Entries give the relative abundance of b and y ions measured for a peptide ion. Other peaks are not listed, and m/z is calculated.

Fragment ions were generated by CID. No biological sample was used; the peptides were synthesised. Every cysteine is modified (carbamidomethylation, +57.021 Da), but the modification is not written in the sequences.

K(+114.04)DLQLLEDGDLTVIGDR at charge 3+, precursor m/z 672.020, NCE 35
[
290.146; 8 <y2>
330.687; 2 <y6++>
347.167; 57 <y3>
356.703; 2 <b5++>
358.172; 4 <b2>
387.229; 3 <y7++>
413.245; 4 <b6++>
460.251; 100 <y4>
471.256; 6 <b3>
473.254; 1 <y9++>
477.766; 8 <b7++>
530.767; 7 <y10++>
535.280; 7 <b8++>
559.320; 51 <y5>
563.791; 5 <b9++>
595.288; 7 <y11++>
599.315; 9 <b4>
621.304; 28 <b10++>
651.830; 5 <y12++>
660.367; 68 <y6>
708.372; 2 <y13++>
712.399; 26 <b5>
728.370; 20 <b12++>
772.402; 2 <y14++>
773.452; 11 <y7>
777.904; 78 <b13++>
825.483; 49 <b6>
828.944; 1 <y15++>
834.446; 31 <b14++>
862.957; 23 <b15++>
888.479; 5 <y8>
920.470; 6 <b16++>
945.500; 7 <y9>
954.525; 9 <b7>
1060.527; 6 <y10>
1069.552; 3 <b8>
1126.574; 1 <b9>
1189.570; 3 <y11>
1241.601; 3 <b10>
1354.685; 1 <b11>
]

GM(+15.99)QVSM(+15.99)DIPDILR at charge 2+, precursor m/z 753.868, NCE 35
[
288.203; 5 <y2>
333.123; 4 <b3>
401.287; 3 <y3>
432.191; 9 <b4>
516.314; 2 <y4>
519.223; 2 <b5>
613.367; 100 <y5>
651.840; 12 <y11++>
666.259; 3 <b6>
725.357; 2 <y12++>
726.451; 8 <y6>
781.286; 4 <b7>
841.478; 7 <y7>
894.370; 50 <b8>
988.513; 6 <y8>
991.422; 1 <b9>
1075.545; 31 <y9>
1106.449; 2 <b10>
1174.614; 5 <y10>
1219.533; 8 <b11>
1302.672; 2 <y11>
1332.617; 6 <b12>
]

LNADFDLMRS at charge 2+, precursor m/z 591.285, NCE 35
[
228.134; 35 <b2>
262.151; 19 <y2>
299.171; 15 <b3>
393.191; 30 <y3>
414.198; 17 <b4>
477.721; 2 <y8++>
506.276; 27 <y4>
534.743; 11 <y9++>
538.763; 86 <b9++>
561.267; 14 <b5>
621.302; 48 <y5>
676.294; 12 <b6>
768.371; 68 <y6>
789.378; 9 <b7>
883.398; 60 <y7>
920.418; 11 <b8>
954.435; 100 <y8>
1068.478; 10 <y9>
1076.519; 1 <b9>
]

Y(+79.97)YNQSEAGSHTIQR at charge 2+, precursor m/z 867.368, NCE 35
[
303.178; 19 <y2>
399.714; 5 <y7++>
407.100; 16 <b2>
416.262; 26 <y3>
435.233; 2 <y8++>
499.754; 5 <y9++>
517.309; 48 <y4>
521.143; 11 <b3>
543.270; 3 <y10++>
607.300; 12 <y11++>
649.202; 31 <b4>
654.368; 42 <y5>
659.740; 3 <b11++>
664.321; 82 <y12++>
716.282; 3 <b12++>
736.234; 11 <b5>
741.400; 34 <y6>
745.853; 13 <y13++>
780.312; 15 <b13++>
798.422; 100 <y7>
869.459; 1 <y8>
936.313; 15 <b7>
993.335; 5 <b8>
998.501; 55 <y9>
1080.367; 6 <b9>
1085.533; 90 <y10>
1213.592; 16 <y11>
1217.426; 22 <b10>
1318.474; 9 <b11>
1327.635; 3 <y12>
1431.558; 9 <b12>
1559.616; 19 <b13>
]

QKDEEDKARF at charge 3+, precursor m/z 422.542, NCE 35
[
318.677; 100 <y5++>
447.719; 33 <y7++>
505.233; 17 <y8++>
]

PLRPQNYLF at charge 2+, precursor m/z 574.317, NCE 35
[
211.144; 1 <b2>
279.170; 5 <y2>
353.703; 2 <b6++>
367.245; 8 <b3>
435.235; 34 <b7++>
469.248; 1 <y7++>
491.777; 100 <b8++>
556.277; 3 <y4>
592.357; 2 <b5>
706.399; 4 <b6>
781.388; 5 <y6>
869.463; 14 <b7>
937.489; 1 <y7>
982.547; 7 <b8>
]

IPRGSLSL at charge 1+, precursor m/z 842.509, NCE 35
[
332.218; 3 <y3>
367.245; 7 <b3>
424.267; 2 <b4>
476.271; 4 <y5>
511.299; 5 <b5>
624.383; 6 <b6>
632.373; 42 <y6>
711.415; 17 <b7>
729.425; 100 <y7>
]

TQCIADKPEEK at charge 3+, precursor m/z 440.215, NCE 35
[
147.113; 2 <y1>
230.114; 10 <b2>
276.155; 3 <y2>
315.676; 3 <y5++>
373.190; 2 <y6++>
390.144; 2 <b3>
408.709; 5 <y7++>
409.197; 3 <b7++>
465.251; 7 <y8++>
502.251; 5 <y4>
503.228; 3 <b4>
522.245; 4 <b9++>
545.266; 100 <y9++>
586.766; 5 <b10++>
609.295; 12 <y10++>
630.346; 2 <y5>
689.292; 2 <b6>
745.373; 1 <y6>
816.410; 3 <y7>
817.387; 1 <b7>
]

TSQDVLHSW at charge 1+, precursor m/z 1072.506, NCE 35
[
429.188; 29 <y3>
432.173; 2 <b4>
531.241; 4 <b5>
542.272; 15 <y4>
641.341; 8 <y5>
644.325; 9 <b6>
756.367; 6 <y6>
781.384; 78 <b7>
868.416; 100 <b8>
884.426; 3 <y7>
971.458; 2 <y8>
]

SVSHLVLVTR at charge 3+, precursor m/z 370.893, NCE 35
[
175.119; 11 <y1>
187.108; 17 <b2>
188.121; 3 <y3++>
244.663; 8 <y4++>
276.167; 8 <y2>
294.197; 2 <y5++>
312.179; 13 <b6++>
350.739; 2 <y6++>
375.235; 2 <y3>
418.255; 4 <b8++>
419.269; 2 <y7++>
462.785; 100 <y8++>
488.319; 19 <y4>
512.319; 4 <y9++>
524.283; 2 <b5>
623.351; 7 <b6>
700.472; 1 <y6>
736.435; 2 <b7>
]

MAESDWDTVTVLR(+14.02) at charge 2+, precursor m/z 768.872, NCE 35
[
302.219; 29 <y2>
332.127; 23 <b3>
401.287; 22 <y3>
409.243; 2 <y7++>
419.159; 8 <b4>
502.335; 100 <y4>
534.186; 28 <b5>
601.403; 33 <y5>
603.312; 7 <y10++>
667.833; 30 <y11++>
702.451; 52 <y6>
703.352; 35 <y12++>
720.266; 34 <b6>
817.478; 81 <y7>
835.293; 28 <b7>
936.340; 14 <b8>
1003.557; 66 <y8>
1035.409; 28 <b9>
1118.584; 29 <y9>
1136.456; 8 <b10>
1205.616; 39 <y10>
1235.525; 9 <b11>
1334.659; 10 <y11>
1348.609; 21 <b12>
1405.696; 2 <y12>
]